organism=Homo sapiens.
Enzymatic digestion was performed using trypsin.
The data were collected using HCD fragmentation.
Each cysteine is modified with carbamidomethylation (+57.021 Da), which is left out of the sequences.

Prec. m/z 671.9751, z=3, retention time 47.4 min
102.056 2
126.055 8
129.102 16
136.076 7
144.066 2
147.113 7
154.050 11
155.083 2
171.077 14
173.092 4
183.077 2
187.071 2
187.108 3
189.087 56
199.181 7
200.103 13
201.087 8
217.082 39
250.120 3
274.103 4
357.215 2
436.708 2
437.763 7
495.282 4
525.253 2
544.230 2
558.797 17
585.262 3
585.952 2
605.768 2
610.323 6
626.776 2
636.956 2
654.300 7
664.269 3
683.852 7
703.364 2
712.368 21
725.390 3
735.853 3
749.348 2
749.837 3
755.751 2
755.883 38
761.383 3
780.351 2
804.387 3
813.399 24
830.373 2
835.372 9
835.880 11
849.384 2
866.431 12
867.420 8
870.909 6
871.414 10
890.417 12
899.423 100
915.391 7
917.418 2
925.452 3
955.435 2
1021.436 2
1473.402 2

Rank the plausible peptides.
1. SEGDDSGFTEDQTRRSVK | 0.99

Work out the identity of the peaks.
E immonium: 102.056
y1-H2O+: 129.102
y1+: 147.113
int(EG): 187.071
int(SV): 187.108
a2+: 189.087
b2+: 217.082
b3+: 274.103
y7++: 437.763
y8++: 495.282
y10++: 610.323
y11++: 683.852
y12-H2O++: 703.364
y12++: 712.368
y13++: 755.883
y14-H2O++: 804.387
y14++: 813.399
y15++: 870.909
y15++ 13C: 871.414
y16-H2O++: 890.417
y16++: 899.423
y17-NH3++: 955.435

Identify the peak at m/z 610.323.
It is y10++ at m/z 610.323: the last 10 residues (TEDQTRRSVK), charge 2+.